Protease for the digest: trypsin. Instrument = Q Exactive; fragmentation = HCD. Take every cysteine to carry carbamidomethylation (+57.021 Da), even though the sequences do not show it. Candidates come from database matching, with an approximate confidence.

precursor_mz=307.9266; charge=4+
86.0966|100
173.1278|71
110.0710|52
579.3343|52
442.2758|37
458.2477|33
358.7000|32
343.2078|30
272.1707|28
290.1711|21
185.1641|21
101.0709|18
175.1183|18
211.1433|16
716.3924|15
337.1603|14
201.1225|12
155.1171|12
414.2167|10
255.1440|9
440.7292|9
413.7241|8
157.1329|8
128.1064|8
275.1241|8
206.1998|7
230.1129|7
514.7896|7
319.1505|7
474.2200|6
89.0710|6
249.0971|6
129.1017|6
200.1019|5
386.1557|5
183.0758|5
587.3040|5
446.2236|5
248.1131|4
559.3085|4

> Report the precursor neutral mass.
1227.677 Da; that is (m/z − 1.00728) times 4.

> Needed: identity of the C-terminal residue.
Arginine, written R.

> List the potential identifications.
TVIAQHHVAPR [99%]

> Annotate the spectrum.
| m/z | ion |
|---|---|
| 86.0966 | imm L/I |
| 101.0709 | imm Q |
| 110.0710 | imm H |
| 173.1278 | a2 |
| 175.1183 | y1 |
| 200.1019 | AQ internal |
| 201.1225 | b2 |
| 255.1440 | y2-NH3 |
| 272.1707 | y2 |
| 275.1241 | HH internal |
| 290.1711 | y5++ |
| 337.1603 | AQH internal |
| 343.2078 | y3 |
| 358.7000 | y6++ |
| 414.2167 | y7-NH3++ |
| 442.2758 | y4 |
| 458.2477 | y8++ |
| 474.2200 | AQHH internal |
| 514.7896 | y9++ |
| 579.3343 | y5 |
| 716.3924 | y6 |